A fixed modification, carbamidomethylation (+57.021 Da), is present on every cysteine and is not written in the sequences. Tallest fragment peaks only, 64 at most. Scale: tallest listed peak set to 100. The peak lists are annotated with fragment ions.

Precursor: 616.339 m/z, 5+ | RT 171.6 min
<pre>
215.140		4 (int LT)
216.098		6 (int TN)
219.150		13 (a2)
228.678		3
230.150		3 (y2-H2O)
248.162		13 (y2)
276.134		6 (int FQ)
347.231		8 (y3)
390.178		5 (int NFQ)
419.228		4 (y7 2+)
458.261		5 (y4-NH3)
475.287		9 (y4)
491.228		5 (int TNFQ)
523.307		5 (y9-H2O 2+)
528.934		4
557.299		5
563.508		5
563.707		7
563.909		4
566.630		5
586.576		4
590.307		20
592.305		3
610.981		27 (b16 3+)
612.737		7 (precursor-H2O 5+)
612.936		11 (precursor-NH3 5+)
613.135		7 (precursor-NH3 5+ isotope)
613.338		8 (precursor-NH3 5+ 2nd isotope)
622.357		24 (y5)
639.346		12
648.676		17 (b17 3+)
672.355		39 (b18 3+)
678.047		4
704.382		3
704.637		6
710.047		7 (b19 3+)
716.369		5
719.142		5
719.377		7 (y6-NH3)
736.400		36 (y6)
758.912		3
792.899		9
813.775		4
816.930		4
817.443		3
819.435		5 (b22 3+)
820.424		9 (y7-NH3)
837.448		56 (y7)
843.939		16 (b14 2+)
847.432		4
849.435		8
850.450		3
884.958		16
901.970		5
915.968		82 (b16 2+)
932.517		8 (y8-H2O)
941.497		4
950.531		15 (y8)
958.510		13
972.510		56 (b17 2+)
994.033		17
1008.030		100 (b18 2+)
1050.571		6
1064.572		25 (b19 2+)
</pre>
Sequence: FVHDNYVIRRTAVDSGIALLTNFQVTK, 0.90
Formula: C139H221N39O40 | Calculated mass: 3076.6458 Da | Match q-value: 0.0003 | Protein's organism: Mus musculus | Observed mass: 3076.659 Da | Order taken from the database: F1-D14, S15-G16, T26-K27

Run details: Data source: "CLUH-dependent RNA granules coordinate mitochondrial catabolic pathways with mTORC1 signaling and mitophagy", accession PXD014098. This sample is of Mus musculus origin. Conditions of this sample: material: primary hepatocytes; genotype: liver-specific Cluh knockout. The protease used was trypsin. Fragmentation by HCD; spectra measured on Q Exactive.